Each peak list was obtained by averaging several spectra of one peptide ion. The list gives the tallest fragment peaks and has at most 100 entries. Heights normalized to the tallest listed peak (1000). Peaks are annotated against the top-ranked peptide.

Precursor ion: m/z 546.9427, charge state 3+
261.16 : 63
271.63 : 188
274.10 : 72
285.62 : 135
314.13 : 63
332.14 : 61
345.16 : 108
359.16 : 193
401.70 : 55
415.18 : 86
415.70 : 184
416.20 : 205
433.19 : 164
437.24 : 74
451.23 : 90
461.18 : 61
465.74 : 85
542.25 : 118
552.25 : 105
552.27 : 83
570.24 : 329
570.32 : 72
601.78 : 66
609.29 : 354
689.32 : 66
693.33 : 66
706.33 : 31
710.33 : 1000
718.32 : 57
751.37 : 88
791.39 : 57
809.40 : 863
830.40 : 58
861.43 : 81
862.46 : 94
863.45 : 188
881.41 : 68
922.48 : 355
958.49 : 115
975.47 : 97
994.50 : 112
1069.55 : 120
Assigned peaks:
261.16  int(FL)
274.10  int(TGD)
285.62  b5(2+)
314.13  b3-H2O
332.14  b3
359.16  b6(2+)
415.18  b4-H2O
415.70  b7(2+)
433.19  b4
437.24  y3
542.25  a5
552.27  y4
570.24  b5
601.78  b11(2+)
609.29  y5
710.33  y6
751.37  y13(2+)
791.39  y7-H2O
809.40  y7
830.40  b7
922.48  y8
1069.55  y9
Top hit: HGHTHFLVTGDVYR (prob. 99%)
Modified residues: none; Share of listed intensity explained: 70%; Cleavages seen: 10 of 13; Residues the ladder does not order: G2-H3, V12-R14

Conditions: Source species: Zea mays. The peptide ions were fragmented by CID.